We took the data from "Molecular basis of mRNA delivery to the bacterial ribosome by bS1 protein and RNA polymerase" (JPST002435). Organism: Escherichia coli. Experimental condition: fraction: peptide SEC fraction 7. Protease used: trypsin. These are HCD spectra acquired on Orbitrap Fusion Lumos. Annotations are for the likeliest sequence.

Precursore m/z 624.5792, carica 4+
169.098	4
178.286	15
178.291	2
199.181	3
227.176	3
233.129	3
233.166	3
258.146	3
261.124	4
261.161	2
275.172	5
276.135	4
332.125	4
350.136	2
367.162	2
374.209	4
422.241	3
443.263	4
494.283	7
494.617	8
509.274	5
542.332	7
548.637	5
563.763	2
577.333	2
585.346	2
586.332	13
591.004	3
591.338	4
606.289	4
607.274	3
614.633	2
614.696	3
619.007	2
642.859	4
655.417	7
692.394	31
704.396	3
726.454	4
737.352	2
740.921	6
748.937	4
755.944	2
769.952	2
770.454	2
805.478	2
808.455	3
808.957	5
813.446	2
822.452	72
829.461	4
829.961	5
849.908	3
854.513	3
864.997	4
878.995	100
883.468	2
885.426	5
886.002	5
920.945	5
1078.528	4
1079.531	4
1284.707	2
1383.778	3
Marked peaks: 443.263 is y5; 542.332 is y6; 655.417 is y7; 726.454 is y8; 854.513 is y10; 261.161 is b2; 737.352 is b12++; 849.908 is b15++; 885.426 is b16++; 920.945 is b17++; 233.166 is a2
Peptide call: LFIDNFDKYTDTPAGAALVAAGPK (confidence 90%)
Modified residues: none
Precursor error: +5.3 ppm
Backbone bonds with an ion: 8 of 23
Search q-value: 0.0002
From protein: Phosphoenolpyruvate carboxykinase (ATP) (pckA, Q8X733)
Protein's organism: Escherichia coli
Observed mass: 2494.288 Da